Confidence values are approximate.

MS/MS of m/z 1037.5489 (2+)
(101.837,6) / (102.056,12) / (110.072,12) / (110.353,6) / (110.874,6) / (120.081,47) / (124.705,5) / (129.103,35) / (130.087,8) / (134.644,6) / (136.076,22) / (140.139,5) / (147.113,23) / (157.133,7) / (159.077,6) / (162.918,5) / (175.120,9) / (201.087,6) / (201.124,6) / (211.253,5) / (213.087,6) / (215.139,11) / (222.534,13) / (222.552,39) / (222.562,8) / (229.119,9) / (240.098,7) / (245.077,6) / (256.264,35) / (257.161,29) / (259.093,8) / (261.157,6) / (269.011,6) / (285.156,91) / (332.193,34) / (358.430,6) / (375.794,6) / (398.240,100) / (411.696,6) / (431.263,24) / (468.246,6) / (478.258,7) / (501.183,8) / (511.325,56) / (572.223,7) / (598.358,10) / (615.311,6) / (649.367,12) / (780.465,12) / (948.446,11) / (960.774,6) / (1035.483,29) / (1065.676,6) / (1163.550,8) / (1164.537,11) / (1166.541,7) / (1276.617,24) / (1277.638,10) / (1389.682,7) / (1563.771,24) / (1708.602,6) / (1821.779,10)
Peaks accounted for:
147.113: y1
261.157: y2
332.193: y3
431.263: y4
948.446: y8
1035.483: y9
1276.617: y11
1563.771: y14
285.156: b3
398.240: b4
511.325: b5
598.358: b6
129.103: y1-18
130.087: y1-17
780.465: b8-18
257.161: a3
201.124: internal LS
229.119: internal DL
102.056: imm E
Best hit: [+43.0058]-GAIILSSLLQSC[+57.0215]DLEVANK (confidence 0.99)
PTMs: carbamylation on the N-terminus and carbamidomethylation on C12 | Formula: C88H152N24O31S | Theoretical neutral mass: 2073.0776 Da | Precursor error: +2.7 ppm | Intensity explained: 56% | From protein: Pumilio homolog 3 (PUM3, Q15397) | Position in protein: 599-617

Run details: The sample under study is from Homo sapiens. Experimental condition: material: kidney tissue; method: LC-MS/MS, Q Exactive HF. Proteolysis was carried out with trypsin. Precursor fragmentation: HCD.